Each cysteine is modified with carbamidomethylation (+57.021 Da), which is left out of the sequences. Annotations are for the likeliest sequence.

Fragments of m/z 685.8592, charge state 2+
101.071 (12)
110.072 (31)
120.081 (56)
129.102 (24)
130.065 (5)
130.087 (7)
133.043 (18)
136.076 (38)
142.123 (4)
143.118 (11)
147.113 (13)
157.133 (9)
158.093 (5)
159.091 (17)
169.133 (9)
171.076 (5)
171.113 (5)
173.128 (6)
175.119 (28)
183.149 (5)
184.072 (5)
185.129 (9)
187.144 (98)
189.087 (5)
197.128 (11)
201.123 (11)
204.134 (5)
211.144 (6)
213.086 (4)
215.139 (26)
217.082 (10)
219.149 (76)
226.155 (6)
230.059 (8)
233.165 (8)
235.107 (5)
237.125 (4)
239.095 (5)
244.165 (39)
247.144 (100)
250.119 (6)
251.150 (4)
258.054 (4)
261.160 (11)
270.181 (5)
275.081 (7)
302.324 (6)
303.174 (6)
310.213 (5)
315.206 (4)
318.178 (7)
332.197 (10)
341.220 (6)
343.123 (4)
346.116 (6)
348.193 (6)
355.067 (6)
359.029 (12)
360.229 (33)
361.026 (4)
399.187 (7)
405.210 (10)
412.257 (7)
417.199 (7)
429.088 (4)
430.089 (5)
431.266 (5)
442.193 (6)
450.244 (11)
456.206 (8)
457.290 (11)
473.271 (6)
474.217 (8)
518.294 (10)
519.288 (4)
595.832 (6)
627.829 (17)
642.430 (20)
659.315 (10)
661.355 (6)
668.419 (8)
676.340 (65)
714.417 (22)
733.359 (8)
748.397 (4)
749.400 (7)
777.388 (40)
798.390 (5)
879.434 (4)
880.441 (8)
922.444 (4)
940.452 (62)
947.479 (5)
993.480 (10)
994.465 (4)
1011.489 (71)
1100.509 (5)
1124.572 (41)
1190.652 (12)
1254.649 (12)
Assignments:
* 175.119 = y1+
* 303.174 = y2+
* 450.244 = y3+
* 676.340 = y5+
* 777.388 = y6+
* 940.452 = y7+
* 1011.489 = y8+
* 1124.572 = y9+
* 247.144 = b2+
* 360.229 = b3+
* 431.266 = b4+
* 158.093 = y1-NH3+
* 659.315 = y5-NH3+
* 922.444 = y7-H2O+
* 993.480 = y8-H2O+
* 994.465 = y8-NH3+
* 219.149 = a2+
* 157.133 = LA-CO internal
* 185.129 = LA internal
* 233.165 = FL-CO internal
* 235.107 = AY internal
* 261.160 = FL internal
* 332.197 = FLA internal
* 348.193 = LAY internal
* 101.071 = imm. Q
* 120.081 = imm. F
* 136.076 = imm. Y
Sequence: VFLAYTPEFQR, firm, 99%
Modifications: none | Molecular formula: C66H95N15O17 | Calculated mass: 1369.7030 Da | Error: +0.6 ppm | Explained intensity: 50% | Cleavages seen: 8 of 10 | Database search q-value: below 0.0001 | Organism: Giardia duodenalis

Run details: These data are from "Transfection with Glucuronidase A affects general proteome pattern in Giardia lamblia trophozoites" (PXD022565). Sample source (organism): Giardia duodenalis assemblage B. Sample details: strain: WBC6; material: trophozoites; genotype: wild type (untransfected); medium: modified TYI-S-33. Enzyme used for proteolysis: trypsin. How were the spectra acquired? On Q Exactive HF, using HCD.